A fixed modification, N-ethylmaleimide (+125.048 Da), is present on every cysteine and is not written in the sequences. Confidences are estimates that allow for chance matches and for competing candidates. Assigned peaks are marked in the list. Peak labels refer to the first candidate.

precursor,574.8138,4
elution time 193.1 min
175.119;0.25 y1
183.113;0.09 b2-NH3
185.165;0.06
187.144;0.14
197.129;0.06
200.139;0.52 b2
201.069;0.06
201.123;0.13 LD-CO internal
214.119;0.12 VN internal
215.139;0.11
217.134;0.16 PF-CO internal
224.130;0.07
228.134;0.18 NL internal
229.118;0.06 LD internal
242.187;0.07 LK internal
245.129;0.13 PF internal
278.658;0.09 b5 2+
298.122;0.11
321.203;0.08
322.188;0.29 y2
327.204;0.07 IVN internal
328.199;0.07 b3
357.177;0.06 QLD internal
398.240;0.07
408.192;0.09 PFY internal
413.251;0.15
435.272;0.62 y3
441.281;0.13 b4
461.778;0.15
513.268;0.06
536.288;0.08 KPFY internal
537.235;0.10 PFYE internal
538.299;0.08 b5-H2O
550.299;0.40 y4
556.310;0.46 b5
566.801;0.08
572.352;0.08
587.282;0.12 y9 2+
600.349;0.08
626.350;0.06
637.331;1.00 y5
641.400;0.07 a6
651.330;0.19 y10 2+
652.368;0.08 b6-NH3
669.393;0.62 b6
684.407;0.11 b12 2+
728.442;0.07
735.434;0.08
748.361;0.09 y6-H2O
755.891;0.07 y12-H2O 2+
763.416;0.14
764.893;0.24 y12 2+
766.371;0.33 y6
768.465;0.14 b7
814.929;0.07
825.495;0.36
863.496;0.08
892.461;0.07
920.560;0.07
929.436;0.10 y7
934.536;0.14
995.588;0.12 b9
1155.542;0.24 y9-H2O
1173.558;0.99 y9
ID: AKQLDIVNLKPFYESDLFR [0.99]
Mods: none | Matched intensity: 78% | Source protein: DNA replication licensing factor Mcm2 (Mcm2, P49735) | Position in protein: 846-864 | Species: Drosophila melanogaster

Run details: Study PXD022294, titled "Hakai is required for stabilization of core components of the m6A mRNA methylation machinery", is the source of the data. Source species: Drosophila melanogaster. Sample details: strain: S2R+; material: cells; genotype: control knockdown (lacZ dsRNA). Digestion was done with trypsin. Mass spectrometer Q Exactive Plus, fragmentation HCD.